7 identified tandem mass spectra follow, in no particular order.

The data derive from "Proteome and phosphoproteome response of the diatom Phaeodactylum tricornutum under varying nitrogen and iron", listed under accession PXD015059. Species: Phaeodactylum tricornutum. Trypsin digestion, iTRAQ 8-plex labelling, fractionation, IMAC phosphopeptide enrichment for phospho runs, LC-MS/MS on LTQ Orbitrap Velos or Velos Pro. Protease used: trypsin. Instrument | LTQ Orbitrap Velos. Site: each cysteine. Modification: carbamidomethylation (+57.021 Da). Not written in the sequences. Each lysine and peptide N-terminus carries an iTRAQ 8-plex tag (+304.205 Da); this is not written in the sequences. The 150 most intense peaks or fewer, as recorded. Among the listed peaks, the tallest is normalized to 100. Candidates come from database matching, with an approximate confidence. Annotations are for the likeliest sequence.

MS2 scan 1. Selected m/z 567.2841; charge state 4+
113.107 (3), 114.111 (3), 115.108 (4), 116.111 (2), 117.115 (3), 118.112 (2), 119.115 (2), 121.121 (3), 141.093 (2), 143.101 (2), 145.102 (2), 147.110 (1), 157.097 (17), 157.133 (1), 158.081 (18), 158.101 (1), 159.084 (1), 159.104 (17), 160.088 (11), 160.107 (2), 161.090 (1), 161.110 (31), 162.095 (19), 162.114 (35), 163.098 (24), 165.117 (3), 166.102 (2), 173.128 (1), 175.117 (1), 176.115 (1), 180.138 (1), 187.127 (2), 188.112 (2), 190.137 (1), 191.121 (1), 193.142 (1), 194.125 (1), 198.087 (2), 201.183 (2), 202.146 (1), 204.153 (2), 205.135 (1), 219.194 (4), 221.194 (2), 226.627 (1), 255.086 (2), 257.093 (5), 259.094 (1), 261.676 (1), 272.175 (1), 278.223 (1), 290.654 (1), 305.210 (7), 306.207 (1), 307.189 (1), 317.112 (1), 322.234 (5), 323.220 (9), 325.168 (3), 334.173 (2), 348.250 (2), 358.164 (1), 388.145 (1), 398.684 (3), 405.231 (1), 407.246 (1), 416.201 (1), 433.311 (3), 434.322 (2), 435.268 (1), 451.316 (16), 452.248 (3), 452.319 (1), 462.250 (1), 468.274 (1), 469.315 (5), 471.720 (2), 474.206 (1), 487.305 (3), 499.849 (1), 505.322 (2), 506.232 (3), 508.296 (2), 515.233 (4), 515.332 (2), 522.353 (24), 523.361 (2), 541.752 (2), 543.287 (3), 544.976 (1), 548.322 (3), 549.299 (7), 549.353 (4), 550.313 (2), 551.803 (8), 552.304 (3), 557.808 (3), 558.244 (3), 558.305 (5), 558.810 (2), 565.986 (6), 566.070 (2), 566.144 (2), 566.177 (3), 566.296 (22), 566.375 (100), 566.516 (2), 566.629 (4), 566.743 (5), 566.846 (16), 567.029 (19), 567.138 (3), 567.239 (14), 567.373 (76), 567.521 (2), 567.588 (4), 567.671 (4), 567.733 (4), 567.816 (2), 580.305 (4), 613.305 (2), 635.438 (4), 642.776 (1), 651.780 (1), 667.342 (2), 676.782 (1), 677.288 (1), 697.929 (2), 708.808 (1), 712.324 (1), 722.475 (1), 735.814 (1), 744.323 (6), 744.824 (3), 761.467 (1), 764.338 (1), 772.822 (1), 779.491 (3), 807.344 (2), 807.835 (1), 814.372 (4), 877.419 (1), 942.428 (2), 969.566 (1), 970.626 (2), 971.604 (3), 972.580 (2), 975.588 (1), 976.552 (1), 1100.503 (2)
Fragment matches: 113.107 [tag reporter], 114.111 [tag reporter], 115.108 [tag reporter], 116.111 [tag reporter], 117.115 [tag reporter], 118.112 [tag reporter], 119.115 [tag reporter], 121.121 [tag reporter], 261.676 [y2(2+)], 305.210 [whole tag], 451.316 [y1], 452.248 [b1], 452.319 [y1 iso1], 505.322 [y2-NH3], 522.353 [y2], 523.361 [y2 iso1], 580.305 [b2], 635.438 [y3], 667.342 [b3], 722.475 [y4], 779.491 [y5], 814.372 [b4], 942.428 [b5], 1100.503 [b7]
Shortlist:
* M[Oxidation]QSM[Oxidation]QSASDNAGSLAK (0.99)
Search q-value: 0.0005; Protein: ATP synthase gamma chain, chloroplastic (ATPC, Q41075); Species: Phaeodactylum tricornutum

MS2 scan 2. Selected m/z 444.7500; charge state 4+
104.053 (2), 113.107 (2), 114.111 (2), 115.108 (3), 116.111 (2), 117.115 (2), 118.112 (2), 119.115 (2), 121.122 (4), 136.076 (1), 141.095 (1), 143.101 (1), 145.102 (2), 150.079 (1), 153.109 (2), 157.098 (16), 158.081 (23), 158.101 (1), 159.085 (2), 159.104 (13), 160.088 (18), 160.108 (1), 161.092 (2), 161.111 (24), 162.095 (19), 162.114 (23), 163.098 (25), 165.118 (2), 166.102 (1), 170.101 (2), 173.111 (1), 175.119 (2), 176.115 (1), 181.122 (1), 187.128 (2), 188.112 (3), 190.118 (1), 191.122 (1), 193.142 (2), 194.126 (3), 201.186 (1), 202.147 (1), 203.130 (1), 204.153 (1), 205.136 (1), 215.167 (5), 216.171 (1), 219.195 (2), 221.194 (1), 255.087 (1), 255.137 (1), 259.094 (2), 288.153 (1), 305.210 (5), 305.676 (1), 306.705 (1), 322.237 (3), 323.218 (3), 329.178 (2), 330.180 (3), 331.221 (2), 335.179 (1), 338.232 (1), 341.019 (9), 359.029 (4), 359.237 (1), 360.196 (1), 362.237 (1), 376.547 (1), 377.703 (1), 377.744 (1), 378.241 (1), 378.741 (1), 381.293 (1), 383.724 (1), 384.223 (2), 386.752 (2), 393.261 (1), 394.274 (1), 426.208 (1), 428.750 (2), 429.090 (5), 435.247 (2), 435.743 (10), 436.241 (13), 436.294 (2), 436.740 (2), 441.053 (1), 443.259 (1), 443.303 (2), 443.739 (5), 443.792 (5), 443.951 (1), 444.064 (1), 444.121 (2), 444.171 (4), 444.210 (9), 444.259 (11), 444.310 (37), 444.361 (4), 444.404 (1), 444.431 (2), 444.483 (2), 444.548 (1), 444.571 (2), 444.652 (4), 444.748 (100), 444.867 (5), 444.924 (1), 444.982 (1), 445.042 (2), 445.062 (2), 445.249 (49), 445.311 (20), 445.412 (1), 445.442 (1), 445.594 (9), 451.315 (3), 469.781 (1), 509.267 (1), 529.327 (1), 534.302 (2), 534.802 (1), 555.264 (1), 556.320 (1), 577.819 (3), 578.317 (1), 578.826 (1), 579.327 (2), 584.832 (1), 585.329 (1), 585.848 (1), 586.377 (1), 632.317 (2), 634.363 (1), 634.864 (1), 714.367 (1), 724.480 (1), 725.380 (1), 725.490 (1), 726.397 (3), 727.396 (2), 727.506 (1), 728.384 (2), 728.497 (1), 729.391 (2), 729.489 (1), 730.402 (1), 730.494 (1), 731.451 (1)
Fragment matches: 104.053 [Imm-M], 113.107 [tag reporter], 114.111 [tag reporter], 115.108 [tag reporter], 116.111 [tag reporter], 117.115 [tag reporter], 118.112 [tag reporter], 119.115 [tag reporter], 121.122 [tag reporter], 175.119 [y1], 305.210 [whole tag], 362.237 [b1], 428.750 [parent-CH4SO(4+)], 444.748 [parent(4+)], 469.781 [y5(2+)], 509.267 [b2], 534.302 [y6(2+)], 534.802 [y6(2+) iso1], 577.819 [y7(2+)], 578.317 [y7(2+) iso1], 634.363 [y8(2+)], 634.864 [y8(2+) iso1]
Shortlist:
* GM[Oxidation]LSETETKR (0.90)
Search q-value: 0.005; Protein: Large ribosomal subunit protein uL13c (rpl13, A0A6B9XR19); Species: Phaeodactylum tricornutum

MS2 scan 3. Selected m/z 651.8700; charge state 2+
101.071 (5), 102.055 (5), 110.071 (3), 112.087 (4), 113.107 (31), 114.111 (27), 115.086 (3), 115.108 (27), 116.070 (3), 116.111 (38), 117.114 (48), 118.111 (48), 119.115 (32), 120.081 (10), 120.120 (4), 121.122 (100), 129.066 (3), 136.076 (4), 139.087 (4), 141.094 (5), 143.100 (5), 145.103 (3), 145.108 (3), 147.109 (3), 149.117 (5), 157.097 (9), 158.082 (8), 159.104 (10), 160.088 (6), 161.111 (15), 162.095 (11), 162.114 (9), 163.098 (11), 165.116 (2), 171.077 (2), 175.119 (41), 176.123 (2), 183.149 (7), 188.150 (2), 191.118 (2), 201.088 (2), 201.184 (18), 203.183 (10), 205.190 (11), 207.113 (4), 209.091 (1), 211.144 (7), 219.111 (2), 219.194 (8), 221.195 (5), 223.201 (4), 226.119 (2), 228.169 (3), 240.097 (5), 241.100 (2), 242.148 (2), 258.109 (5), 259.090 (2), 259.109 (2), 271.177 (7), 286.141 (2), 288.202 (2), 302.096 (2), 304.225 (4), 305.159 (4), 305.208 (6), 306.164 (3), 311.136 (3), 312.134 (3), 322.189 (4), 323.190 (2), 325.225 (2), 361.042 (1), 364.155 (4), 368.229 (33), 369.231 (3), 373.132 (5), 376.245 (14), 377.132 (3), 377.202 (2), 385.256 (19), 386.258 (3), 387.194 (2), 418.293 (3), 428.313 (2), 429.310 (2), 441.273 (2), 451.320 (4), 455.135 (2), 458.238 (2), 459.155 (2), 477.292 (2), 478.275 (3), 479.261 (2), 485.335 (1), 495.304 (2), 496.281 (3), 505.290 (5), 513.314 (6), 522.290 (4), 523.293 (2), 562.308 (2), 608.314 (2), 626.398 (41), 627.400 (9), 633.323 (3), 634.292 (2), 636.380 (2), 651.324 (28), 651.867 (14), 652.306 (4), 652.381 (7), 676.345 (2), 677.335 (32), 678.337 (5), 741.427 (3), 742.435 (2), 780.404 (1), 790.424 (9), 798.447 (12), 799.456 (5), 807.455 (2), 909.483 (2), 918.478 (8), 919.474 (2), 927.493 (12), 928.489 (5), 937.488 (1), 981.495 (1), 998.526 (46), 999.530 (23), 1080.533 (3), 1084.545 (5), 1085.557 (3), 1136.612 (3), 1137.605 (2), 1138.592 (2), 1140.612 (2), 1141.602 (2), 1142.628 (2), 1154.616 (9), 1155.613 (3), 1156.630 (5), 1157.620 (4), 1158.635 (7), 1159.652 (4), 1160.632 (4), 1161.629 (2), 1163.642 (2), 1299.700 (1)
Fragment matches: 101.071 [Imm-Q], 102.055 [Imm-E], 112.087 [Imm-R-NH3], 113.107 [tag reporter], 114.111 [tag reporter], 115.108 [tag reporter], 116.111 [tag reporter], 117.114 [tag reporter], 118.111 [tag reporter], 119.115 [tag reporter], 120.120 [tag reporter], 121.122 [tag reporter], 175.119 [y1], 176.123 [y1 iso1], 183.149 [int(PL-CO)], 211.144 [int(PL)], 226.119 [int(QP)], 242.148 [int(IQ)], 271.177 [y2-NH3], 286.141 [int(GDI)], 288.202 [y2], 302.096 [int(EGD)], 368.229 [y3-NH3], 369.231 [y3-NH3 iso1], 376.245 [b1], 385.256 [y3], 386.258 [y3 iso1], 477.292 [a2], 495.304 [y4-H2O], 496.281 [y4-NH3], 505.290 [b2], 513.314 [y4], 562.308 [b3], 626.398 [y5], 627.400 [y5 iso1], 651.867 [parent(2+)], 677.335 [b4], 678.337 [b4 iso1], 741.427 [y6], 742.435 [y6 iso1], 790.424 [b5], 798.447 [y7], 799.456 [y7 iso1], 909.483 [y8-H2O], 918.478 [b6], 919.474 [b6 iso1], 927.493 [y8], 928.489 [y8 iso1], 998.526 [b7-NH3], 999.530 [b7-NH3 iso1]
Shortlist:
* AEGDIQPLR (0.99)
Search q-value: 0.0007; Protein: Porphobilinogen deaminase, chloroplastic (PTTT1_LOCUS54484, A0A8J9TGU4); Species: Phaeodactylum tricornutum

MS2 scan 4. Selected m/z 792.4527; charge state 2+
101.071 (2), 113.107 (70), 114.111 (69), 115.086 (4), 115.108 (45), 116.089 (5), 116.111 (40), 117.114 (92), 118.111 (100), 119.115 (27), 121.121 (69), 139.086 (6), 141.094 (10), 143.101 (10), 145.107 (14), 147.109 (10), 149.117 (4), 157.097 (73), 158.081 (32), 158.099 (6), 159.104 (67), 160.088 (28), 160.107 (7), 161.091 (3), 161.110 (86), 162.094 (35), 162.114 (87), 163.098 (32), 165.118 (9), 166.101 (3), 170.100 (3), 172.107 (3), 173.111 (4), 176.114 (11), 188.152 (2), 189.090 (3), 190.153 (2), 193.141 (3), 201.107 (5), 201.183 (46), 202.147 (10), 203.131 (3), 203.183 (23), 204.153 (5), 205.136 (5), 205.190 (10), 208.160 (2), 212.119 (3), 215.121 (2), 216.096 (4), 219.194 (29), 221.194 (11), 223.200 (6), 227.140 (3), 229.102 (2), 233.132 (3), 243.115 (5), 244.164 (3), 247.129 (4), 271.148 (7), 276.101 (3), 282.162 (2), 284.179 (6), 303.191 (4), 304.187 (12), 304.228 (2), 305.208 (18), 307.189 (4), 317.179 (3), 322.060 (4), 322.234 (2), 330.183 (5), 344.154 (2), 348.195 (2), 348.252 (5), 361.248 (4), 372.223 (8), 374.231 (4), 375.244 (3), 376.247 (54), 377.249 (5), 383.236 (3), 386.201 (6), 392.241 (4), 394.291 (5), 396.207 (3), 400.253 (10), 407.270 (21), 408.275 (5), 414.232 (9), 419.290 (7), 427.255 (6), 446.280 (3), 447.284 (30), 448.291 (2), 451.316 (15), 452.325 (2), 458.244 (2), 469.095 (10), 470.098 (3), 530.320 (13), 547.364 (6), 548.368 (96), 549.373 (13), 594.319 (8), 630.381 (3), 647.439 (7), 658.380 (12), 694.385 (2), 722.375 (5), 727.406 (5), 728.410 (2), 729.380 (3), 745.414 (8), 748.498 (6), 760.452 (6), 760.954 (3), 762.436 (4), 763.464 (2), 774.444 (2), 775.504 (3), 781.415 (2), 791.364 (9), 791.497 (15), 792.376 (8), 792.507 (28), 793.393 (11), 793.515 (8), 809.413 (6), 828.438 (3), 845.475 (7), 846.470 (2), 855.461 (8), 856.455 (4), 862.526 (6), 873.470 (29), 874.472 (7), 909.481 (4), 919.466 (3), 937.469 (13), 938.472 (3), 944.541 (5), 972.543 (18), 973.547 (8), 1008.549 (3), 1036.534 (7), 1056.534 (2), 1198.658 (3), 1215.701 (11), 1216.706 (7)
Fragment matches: 101.071 [Imm-Q], 113.107 [tag reporter], 114.111 [tag reporter], 115.108 [tag reporter], 116.111 [tag reporter], 117.114 [tag reporter], 118.111 [tag reporter], 119.115 [tag reporter], 121.121 [tag reporter], 344.154 [int(QSQ)], 348.252 [a1], 376.247 [b1], 377.249 [b1 iso1], 419.290 [a2], 447.284 [b2], 448.291 [b2 iso1], 451.316 [y1], 530.320 [b3-CH4SO], 548.368 [y2], 549.373 [y2 iso1], 594.319 [b3], 647.439 [y3], 658.380 [b4-CH4SO], 694.385 [a4], 722.375 [b4], 745.414 [b5-CH4SO], 760.452 [parent-CH4SO(2+)], 760.954 [parent-CH4SO(2+) iso1], 781.415 [a5], 809.413 [b5], 862.526 [y5], 873.470 [b6-CH4SO], 874.472 [b6-CH4SO iso1], 919.466 [b6-H2O], 937.469 [b6], 938.472 [b6 iso1], 972.543 [b7-CH4SO], 973.547 [b7-CH4SO iso1], 1036.534 [b7]
Shortlist:
* AAM[Oxidation]QSQVPK (0.99)
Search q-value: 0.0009; Protein: ATP synthase subunit O, mitochondrial (PTTT1_LOCUS46706, A0A8J9SHL9); Species: Phaeodactylum tricornutum

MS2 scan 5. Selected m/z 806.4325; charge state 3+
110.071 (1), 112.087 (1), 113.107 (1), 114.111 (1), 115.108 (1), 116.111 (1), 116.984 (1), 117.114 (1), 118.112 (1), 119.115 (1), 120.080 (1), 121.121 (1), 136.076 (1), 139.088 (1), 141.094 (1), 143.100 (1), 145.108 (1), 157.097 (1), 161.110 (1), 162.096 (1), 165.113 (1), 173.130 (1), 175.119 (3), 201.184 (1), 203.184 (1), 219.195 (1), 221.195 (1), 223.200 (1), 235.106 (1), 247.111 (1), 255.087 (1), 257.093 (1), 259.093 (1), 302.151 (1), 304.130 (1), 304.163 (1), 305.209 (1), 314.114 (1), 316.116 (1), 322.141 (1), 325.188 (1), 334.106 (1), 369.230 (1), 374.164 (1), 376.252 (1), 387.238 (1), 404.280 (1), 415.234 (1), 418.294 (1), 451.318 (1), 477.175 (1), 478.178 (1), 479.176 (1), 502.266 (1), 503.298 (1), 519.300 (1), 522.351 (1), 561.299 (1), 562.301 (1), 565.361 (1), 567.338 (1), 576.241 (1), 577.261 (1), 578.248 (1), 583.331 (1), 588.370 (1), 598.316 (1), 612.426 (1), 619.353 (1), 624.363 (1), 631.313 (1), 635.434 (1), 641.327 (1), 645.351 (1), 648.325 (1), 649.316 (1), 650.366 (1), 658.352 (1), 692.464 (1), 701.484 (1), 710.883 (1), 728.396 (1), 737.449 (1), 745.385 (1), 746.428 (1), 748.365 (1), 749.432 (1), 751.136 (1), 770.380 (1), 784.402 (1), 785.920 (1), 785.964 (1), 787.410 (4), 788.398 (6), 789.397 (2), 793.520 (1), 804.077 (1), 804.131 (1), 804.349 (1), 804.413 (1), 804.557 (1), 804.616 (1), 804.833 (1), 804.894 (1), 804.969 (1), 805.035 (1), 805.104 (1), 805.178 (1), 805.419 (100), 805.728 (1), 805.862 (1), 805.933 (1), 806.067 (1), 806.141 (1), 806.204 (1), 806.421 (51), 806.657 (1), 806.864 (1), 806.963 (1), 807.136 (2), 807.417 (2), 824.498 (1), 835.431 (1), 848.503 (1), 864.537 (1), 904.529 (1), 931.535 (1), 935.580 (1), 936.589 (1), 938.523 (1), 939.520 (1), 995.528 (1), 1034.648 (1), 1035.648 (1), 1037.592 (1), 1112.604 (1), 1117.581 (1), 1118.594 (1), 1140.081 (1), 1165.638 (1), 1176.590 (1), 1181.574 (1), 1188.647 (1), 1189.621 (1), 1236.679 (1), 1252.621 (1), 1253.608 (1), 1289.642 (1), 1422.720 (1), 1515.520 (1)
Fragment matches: 112.087 [Imm-R-NH3], 113.107 [tag reporter], 114.111 [tag reporter], 115.108 [tag reporter], 116.111 [tag reporter], 117.114 [tag reporter], 118.112 [tag reporter], 119.115 [tag reporter], 121.121 [tag reporter], 136.076 [Imm-Y], 175.119 [y1], 334.106 [int(GEM[Oxidation])], 404.280 [b1], 503.298 [y5], 567.338 [b2], 624.363 [b3], 650.366 [y6], 737.449 [b4], 749.432 [y7], 788.398 [y15-H2O(2+)], 824.498 [b5], 848.503 [y8], 931.535 [y9-CH4SO], 938.523 [b6], 939.520 [b6 iso1], 995.528 [y9], 1037.592 [b7], 1165.638 [b8], 1181.574 [y11], 1236.679 [b9], 1252.621 [y12]
Shortlist:
* VYGLSNVQAGEM[Oxidation]VVFSAGLR (0.99)
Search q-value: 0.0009

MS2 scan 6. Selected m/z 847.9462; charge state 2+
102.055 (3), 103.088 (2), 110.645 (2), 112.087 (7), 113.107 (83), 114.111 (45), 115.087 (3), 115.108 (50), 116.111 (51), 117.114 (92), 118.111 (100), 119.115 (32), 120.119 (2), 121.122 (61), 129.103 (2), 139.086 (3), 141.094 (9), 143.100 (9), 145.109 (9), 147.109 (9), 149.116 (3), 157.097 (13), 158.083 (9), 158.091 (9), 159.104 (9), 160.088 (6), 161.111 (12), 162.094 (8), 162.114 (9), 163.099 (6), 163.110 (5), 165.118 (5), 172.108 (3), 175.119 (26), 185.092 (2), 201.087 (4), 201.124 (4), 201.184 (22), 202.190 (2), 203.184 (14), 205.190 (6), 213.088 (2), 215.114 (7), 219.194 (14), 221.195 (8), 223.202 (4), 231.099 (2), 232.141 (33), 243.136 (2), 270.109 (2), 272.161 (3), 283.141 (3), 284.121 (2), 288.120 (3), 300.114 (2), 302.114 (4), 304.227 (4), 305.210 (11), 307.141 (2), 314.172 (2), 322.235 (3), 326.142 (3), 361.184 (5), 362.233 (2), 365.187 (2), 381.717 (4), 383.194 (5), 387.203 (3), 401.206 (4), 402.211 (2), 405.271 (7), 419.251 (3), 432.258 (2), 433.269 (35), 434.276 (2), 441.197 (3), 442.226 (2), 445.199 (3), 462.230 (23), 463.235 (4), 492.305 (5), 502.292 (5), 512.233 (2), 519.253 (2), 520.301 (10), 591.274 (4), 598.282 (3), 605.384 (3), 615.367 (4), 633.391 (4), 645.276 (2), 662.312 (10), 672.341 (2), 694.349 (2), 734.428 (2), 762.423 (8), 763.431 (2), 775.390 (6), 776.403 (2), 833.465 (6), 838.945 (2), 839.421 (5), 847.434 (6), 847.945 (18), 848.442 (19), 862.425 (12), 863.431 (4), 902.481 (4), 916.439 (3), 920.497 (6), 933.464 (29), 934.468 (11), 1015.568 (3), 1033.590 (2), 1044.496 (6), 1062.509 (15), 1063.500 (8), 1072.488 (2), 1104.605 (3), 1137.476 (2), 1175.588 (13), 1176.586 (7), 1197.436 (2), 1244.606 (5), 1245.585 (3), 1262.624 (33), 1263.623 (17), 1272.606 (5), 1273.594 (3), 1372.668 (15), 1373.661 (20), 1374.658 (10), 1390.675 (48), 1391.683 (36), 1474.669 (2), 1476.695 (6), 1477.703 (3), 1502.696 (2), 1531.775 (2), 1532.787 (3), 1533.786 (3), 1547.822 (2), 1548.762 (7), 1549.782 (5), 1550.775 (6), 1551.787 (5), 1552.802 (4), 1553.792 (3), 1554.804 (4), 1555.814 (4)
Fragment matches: 102.055 [Imm-E], 112.087 [Imm-R-NH3], 113.107 [tag reporter], 114.111 [tag reporter], 115.108 [tag reporter], 116.111 [tag reporter], 117.114 [tag reporter], 118.111 [tag reporter], 119.115 [tag reporter], 120.119 [tag reporter], 121.122 [tag reporter], 158.091 [y1-NH3], 175.119 [y1], 201.087 [int(EA)], 201.124 [int(SL)], 213.088 [int(ET-H2O)], 215.114 [y2-NH3], 231.099 [int(ET)], 232.141 [y2], 243.136 [int(LE)], 270.109 [int(EAS-H2O)], 272.161 [int(ASL)], 288.120 [int(EAS)], 305.210 [whole tag], 314.172 [int(LEA)], 361.184 [y3], 401.206 [int(SLEA)], 402.211 [int(SLEA) iso1], 405.271 [a1], 433.269 [b1], 434.276 [b1 iso1], 445.199 [y4-NH3], 462.230 [y4], 463.235 [y4 iso1], 492.305 [a2], 502.292 [b2-H2O], 520.301 [b2], 591.274 [y5], 605.384 [a3], 615.367 [b3-H2O], 633.391 [b3], 645.276 [y6-NH3], 662.312 [y6], 762.423 [b4], 763.431 [b4 iso1], 775.390 [y7], 833.465 [b5], 838.945 [parent-H2O(2+)], 839.421 [parent-NH3(2+)], 847.945 [parent(2+)], 848.442 [parent(2+) iso1], 862.425 [y8], 863.431 [y8 iso1], 902.481 [b6-H2O], 916.439 [y9-NH3], 920.497 [b6], 933.464 [y9], 934.468 [y9 iso1], 1015.568 [b7-H2O], 1033.590 [b7], 1044.496 [y10-H2O], 1062.509 [y10], 1104.605 [b8], 1175.588 [y11], 1176.586 [y11 iso1], 1244.606 [y12-H2O], 1245.585 [y12-NH3], 1262.624 [y12], 1263.623 [y12 iso1]
Shortlist:
* QSLEASLAETEGR (0.99)
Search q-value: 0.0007; Protein: Keratin, type I cytoskeletal 10 (KRT10, P13645); Species: Homo sapiens

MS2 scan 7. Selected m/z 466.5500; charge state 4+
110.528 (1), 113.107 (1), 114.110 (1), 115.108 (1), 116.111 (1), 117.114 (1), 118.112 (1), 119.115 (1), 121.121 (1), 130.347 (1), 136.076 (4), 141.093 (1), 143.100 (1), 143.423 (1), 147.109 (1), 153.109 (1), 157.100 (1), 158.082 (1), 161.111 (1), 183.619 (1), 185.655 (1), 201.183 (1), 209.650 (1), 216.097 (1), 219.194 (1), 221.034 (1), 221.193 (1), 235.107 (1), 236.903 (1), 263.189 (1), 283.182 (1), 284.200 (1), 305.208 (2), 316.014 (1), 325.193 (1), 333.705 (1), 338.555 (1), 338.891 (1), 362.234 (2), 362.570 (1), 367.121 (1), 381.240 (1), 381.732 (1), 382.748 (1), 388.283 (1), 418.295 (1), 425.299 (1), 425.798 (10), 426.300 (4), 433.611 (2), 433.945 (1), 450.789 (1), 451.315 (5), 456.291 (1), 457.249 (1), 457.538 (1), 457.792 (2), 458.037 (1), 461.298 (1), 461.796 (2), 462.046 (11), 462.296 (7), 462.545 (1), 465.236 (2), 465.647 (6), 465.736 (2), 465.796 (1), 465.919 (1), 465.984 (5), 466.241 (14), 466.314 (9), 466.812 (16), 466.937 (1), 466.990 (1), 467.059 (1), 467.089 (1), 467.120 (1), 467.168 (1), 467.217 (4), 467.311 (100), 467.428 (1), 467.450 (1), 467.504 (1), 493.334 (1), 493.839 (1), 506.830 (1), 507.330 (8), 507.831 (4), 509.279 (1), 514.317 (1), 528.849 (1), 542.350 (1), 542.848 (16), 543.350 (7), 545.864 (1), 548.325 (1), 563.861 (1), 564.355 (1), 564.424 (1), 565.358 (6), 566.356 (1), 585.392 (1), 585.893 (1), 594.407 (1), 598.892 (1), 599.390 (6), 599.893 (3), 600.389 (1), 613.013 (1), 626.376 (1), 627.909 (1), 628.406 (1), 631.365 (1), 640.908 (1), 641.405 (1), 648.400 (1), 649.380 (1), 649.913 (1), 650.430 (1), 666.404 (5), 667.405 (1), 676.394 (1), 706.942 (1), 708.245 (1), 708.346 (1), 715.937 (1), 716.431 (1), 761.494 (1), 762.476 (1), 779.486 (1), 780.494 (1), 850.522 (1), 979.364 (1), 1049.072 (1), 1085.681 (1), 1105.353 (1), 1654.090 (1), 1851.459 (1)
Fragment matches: 113.107 [tag reporter], 114.110 [tag reporter], 115.108 [tag reporter], 116.111 [tag reporter], 117.114 [tag reporter], 118.112 [tag reporter], 119.115 [tag reporter], 121.121 [tag reporter], 136.076 [Imm-Y], 216.097 [int(TN)], 235.107 [int(YA)], 283.182 [y2(2+)], 305.208 [whole tag], 325.193 [y3-NH3(2+)], 333.705 [y3(2+)], 381.240 [y4-H2O(2+)], 381.732 [y4-NH3(2+)], 418.295 [b1], 425.798 [b2(2+)], 426.300 [b2(2+) iso1], 451.315 [y1], 462.046 [parent-H2O(4+)], 462.296 [parent-NH3(4+)], 462.545 [parent-NH3(4+) iso1], 507.330 [b3(2+)], 507.831 [b3(2+) iso1], 542.848 [b4(2+)], 543.350 [b4(2+) iso1], 548.325 [y2-NH3], 565.358 [y2], 566.356 [y2 iso1], 599.390 [b5(2+)], 599.893 [b5(2+) iso1], 600.389 [b5(2+) iso2], 640.908 [b6-H2O(2+)], 641.405 [b6-H2O(2+) iso1], 649.380 [y3-NH3], 649.913 [b6(2+)], 666.404 [y3], 667.405 [int(KYA)], 779.486 [y4], 780.494 [y4 iso1], 850.522 [y5]
Shortlist:
* LKYALTNK (0.99)
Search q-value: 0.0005; Protein: 40S ribosomal protein S4 (PHATRDRAFT_17324, B7FNY3); Species: Phaeodactylum tricornutum